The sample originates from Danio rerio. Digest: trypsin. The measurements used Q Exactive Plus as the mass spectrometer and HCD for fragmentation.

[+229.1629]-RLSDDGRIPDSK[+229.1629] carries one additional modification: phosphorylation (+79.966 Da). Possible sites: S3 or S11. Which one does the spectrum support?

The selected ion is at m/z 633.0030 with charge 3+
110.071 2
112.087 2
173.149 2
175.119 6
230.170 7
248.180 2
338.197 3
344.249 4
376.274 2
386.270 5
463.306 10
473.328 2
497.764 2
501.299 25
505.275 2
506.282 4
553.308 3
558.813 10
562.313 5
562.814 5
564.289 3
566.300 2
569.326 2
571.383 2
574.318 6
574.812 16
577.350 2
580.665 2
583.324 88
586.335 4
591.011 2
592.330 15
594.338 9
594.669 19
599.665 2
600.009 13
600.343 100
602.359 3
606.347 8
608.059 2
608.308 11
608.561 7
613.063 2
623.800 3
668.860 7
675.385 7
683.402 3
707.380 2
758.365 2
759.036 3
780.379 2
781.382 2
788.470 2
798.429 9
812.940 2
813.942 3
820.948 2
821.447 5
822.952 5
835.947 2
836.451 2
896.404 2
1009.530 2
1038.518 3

Modified at S3: [+229.1629]-RLS[+79.9663]DDGRIPDSK[+229.1629]. When tested against y2 at 463.306, y7^2 at 501.299 and y8^2 at 558.813, the placement at S3 holds and the placement at S11 does not.

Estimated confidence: high
Peak assignments: 112.087 = R-NH3 immonium | 230.170 = whole tag | 338.197 = y4^2 | 376.274 = y1 | 386.270 = b1 | 463.306 = y2 | 501.299 = y7^2 | 506.282 = b7-H3PO4^2 | 558.813 = y8^2 | 600.343 = precursor-H3PO4^3 | 668.860 = b10-H3PO4^2 | 675.385 = y4 | 683.402 = b4-H3PO4 | 707.380 = y11-H3PO4^2 | 781.382 = b4 | 788.470 = y5 | 798.429 = b5-H3PO4 | 896.404 = b5